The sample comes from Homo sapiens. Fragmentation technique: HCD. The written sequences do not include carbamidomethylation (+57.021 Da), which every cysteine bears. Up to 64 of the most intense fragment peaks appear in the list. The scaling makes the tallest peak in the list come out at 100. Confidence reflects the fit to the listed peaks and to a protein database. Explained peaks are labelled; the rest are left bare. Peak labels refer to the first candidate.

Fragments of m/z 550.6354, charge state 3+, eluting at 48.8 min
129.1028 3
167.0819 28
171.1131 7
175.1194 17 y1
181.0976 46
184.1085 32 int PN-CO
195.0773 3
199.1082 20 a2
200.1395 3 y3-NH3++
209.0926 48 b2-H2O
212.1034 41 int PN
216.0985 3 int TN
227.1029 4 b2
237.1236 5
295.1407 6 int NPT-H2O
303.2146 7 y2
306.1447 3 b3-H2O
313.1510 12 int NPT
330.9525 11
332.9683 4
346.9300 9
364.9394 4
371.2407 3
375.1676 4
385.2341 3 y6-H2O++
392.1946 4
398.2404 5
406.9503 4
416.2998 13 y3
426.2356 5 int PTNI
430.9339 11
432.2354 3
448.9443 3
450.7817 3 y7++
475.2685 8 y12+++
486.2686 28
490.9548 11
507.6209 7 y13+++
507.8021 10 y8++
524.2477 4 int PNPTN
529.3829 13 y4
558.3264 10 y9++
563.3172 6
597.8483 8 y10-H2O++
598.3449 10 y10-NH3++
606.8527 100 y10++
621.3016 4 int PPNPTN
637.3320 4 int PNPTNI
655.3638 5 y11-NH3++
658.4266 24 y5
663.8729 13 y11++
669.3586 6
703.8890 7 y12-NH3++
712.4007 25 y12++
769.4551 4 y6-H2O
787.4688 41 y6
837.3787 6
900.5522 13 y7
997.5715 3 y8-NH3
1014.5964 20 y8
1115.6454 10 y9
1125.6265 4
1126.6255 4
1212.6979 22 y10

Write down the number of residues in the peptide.
14 residues.

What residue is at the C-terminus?
It is arginine (R).

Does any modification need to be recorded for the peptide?
No, none to report.

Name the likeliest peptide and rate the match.
EPPNPTNIEEILKR
Certainty: confident